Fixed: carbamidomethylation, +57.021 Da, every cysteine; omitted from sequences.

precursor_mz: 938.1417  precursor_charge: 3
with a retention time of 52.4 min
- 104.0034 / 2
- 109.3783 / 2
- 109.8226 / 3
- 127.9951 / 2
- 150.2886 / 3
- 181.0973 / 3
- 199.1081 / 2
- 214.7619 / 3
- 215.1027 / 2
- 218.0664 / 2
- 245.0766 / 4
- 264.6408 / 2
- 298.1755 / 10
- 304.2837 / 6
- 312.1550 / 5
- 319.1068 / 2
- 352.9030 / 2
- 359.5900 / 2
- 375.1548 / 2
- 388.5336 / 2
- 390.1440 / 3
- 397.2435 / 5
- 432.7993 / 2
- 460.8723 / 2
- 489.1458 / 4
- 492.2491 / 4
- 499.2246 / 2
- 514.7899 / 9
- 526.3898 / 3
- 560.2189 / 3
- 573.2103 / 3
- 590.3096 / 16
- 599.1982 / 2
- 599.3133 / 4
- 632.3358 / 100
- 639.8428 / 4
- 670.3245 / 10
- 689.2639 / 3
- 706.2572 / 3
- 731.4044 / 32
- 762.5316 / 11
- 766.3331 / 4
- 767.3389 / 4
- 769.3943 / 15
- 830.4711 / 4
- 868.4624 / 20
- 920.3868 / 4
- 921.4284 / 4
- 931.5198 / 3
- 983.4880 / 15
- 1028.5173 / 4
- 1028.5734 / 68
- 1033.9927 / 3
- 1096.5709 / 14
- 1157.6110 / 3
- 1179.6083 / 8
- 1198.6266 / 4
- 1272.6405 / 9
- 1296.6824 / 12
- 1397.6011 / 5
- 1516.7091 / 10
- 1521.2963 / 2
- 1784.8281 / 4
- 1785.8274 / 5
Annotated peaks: 181.0973 -> int. PT-H2O, 199.1081 -> int. PT, 215.1027 -> int. VD, 245.0766 -> int. DE, 298.1755 -> int. PTV, 397.2435 -> int. PTVV, 489.1458 -> int. DEDE, 492.2491 -> b9^2, 514.7899 -> y10^2, 590.3096 -> b11-H2O^2, 599.3133 -> b11^2, 632.3358 -> y6, 639.8428 -> b12-H2O^2, 670.3245 -> b6, 731.4044 -> y7, 769.3943 -> b7, 830.4711 -> y8, 868.4624 -> b8, 931.5198 -> y9, 983.4880 -> b9, 1028.5734 -> y10, 1096.5709 -> b10, 1157.6110 -> y11, 1179.6083 -> b11-H2O, 1272.6405 -> y12, 1296.6824 -> b12, 1516.7091 -> y14, 1784.8281 -> b16, 1785.8274 -> b16 M+1
Putative IDs:
1) RQNAAEVVDLTVDEDEPTVVPTTSAR (confidence 99%)
Mods: none
Calculated monoisotopic mass: 2811.3886 Da
Intensity explained: 78%
Backbone bonds with an ion: 14 of 25
Protein match: E3 ubiquitin-protein ligase Arkadia (RNF111, Q6ZNA4)
Taxon: Homo sapiens
Measured neutral mass: 2811.403 Da
Residues the ladder does not order: R1-E6, D13-E14, P21-R26

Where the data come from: Taxon: Homo sapiens. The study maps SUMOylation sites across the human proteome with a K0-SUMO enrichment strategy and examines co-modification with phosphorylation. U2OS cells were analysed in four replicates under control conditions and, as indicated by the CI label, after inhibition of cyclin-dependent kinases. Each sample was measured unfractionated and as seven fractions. Conditions of this sample: strain: U2OS; material: cells; extract: SUMO-modified peptides enriched; method: Q Exactive HF, fractionated; fraction: fraction 2. Fragmentation by HCD.